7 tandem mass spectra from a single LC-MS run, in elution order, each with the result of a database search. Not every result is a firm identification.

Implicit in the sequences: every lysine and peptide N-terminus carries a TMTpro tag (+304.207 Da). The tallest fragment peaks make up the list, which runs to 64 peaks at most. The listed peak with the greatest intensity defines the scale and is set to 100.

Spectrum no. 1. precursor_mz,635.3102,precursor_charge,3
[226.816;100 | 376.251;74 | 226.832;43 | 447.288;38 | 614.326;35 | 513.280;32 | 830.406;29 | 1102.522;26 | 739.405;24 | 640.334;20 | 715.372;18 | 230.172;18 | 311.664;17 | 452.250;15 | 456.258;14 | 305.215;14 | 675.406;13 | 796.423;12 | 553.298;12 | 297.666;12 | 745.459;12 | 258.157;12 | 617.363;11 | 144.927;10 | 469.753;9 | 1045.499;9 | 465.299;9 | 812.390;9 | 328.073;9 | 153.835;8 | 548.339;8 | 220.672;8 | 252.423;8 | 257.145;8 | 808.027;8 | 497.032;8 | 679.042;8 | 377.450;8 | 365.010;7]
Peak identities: none made
Top candidate: unassigned

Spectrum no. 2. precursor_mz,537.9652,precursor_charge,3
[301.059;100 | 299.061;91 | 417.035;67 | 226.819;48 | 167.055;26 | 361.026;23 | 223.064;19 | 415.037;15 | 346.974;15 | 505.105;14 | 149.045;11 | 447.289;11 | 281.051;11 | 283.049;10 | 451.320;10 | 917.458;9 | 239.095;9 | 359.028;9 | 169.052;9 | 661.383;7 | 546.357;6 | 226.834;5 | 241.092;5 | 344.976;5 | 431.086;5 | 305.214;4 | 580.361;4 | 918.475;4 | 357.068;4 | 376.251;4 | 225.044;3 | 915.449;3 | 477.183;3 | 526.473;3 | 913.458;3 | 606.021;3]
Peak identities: 451.32 y1; 580.36 y2; 376.25 b1; 447.29 b2; 546.36 b3; 661.38 b4; 305.21 intact tag
Top candidate: AAVDQENEK (90%)

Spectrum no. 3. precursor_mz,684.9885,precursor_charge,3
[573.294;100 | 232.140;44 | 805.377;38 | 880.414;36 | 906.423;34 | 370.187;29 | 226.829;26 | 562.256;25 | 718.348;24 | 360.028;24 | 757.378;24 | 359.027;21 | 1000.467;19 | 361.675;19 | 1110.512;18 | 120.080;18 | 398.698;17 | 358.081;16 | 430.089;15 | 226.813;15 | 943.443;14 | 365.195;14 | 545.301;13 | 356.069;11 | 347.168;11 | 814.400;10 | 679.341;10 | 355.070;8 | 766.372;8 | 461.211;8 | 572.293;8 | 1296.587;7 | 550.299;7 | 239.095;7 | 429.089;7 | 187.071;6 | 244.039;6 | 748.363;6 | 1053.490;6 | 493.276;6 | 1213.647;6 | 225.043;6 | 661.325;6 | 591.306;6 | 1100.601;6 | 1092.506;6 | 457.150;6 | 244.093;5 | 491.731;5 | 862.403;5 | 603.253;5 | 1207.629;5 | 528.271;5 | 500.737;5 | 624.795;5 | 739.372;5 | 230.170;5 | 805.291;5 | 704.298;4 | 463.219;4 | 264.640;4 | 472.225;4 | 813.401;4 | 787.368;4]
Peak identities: none made
Top candidate: no confident match

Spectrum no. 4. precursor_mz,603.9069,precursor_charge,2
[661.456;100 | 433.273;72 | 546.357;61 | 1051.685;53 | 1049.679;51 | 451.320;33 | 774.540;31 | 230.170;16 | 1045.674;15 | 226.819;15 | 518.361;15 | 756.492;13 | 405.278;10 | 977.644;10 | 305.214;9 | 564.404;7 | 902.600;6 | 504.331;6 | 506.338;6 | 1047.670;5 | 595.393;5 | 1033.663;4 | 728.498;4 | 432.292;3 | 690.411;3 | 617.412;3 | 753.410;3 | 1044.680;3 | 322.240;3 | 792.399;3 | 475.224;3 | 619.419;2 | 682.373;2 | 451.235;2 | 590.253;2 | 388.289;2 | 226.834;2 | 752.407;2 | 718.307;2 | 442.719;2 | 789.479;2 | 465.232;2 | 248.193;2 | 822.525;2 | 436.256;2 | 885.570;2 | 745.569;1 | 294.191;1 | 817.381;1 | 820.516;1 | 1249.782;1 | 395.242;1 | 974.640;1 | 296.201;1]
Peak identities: none made
Top candidate: not identified

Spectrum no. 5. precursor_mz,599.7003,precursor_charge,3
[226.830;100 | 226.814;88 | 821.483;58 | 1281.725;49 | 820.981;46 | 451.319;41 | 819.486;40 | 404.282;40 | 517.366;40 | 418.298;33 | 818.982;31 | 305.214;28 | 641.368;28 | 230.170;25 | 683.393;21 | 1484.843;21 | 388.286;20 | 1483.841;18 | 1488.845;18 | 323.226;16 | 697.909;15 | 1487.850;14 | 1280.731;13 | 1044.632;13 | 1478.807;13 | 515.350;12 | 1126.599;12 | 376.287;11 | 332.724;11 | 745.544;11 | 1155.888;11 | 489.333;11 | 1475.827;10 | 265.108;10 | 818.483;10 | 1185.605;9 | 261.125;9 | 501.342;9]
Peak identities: none made
Top candidate: no peptide assigned

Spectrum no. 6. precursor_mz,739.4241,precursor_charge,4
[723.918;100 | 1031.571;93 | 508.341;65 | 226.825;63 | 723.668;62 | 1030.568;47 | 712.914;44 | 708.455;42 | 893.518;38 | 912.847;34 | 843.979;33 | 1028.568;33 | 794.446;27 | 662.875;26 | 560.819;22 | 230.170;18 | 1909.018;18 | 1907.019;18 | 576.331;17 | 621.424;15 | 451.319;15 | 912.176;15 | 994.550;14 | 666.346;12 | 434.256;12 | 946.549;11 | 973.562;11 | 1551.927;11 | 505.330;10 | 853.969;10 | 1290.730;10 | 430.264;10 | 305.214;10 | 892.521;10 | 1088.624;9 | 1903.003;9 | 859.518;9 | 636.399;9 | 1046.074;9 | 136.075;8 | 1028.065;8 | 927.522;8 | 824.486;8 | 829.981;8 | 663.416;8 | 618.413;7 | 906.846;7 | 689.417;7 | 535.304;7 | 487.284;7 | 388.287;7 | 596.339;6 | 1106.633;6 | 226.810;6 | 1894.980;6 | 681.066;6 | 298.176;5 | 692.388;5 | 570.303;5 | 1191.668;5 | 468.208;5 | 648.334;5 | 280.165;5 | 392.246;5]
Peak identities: none made
Top candidate: unknown

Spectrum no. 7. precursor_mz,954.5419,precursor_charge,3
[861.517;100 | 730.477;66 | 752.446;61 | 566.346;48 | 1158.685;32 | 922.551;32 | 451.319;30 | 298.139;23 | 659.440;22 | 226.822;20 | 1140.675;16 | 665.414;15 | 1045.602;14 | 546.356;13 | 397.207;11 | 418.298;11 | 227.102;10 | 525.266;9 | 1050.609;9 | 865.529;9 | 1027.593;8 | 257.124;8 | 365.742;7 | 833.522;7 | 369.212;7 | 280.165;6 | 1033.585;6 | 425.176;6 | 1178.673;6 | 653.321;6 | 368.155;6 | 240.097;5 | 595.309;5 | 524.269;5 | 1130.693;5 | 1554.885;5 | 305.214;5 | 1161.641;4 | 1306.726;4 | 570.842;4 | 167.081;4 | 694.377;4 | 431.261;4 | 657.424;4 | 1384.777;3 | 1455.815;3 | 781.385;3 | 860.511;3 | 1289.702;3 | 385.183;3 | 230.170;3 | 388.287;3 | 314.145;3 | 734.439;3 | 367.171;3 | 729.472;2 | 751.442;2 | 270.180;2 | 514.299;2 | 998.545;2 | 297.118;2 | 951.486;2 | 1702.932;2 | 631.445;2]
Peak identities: 451.32 y1; 566.35 y2; 665.41 y3; 752.45 y4; 865.53 y5; 922.55 y6; 1050.61 y7; 1178.67 y8; 1306.73 y9; 1702.93 y13; 418.30 b1; 546.36 b2; 659.44 b3; 730.48 b4; 861.52 b5; 1045.60 b7; 1158.69 b8; 1384.78 b10; 1455.82 b11; 1554.89 b12; 734.44 y4-H2O; 1033.59 y7-NH3; 1161.64 y8-NH3; 1289.70 y9-NH3; 1027.59 b7-H2O; 1140.68 b8-H2O; 631.45 a3; 833.52 a5; 1130.69 a8; 227.10 PE internal; 257.12 QQ internal; 298.14 PEA internal; 314.15 QQG internal; 385.18 QQQ internal; 397.21 PEAV internal; 524.27 PSLPE internal; 525.27 PEAVQ internal; 595.31 PSLPEA internal; 653.32 PEAVQQ internal; 305.21 intact tag
Top candidate: LQLAMPSLPEAVQQQGISVDK via the M+1 peak (90%)

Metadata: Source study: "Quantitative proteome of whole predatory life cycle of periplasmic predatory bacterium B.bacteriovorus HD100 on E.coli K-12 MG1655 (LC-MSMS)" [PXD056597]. The sample comes from Bdellovibrio bacteriovorus HD100. The sample: strain: HD100 and K-12 MG1655; material: cell pellet; genotype: wild type; medium: Ca/HEPES buffer. Protease used: trypsin. Tandem mass spectra were obtained on Orbitrap Fusion Lumos.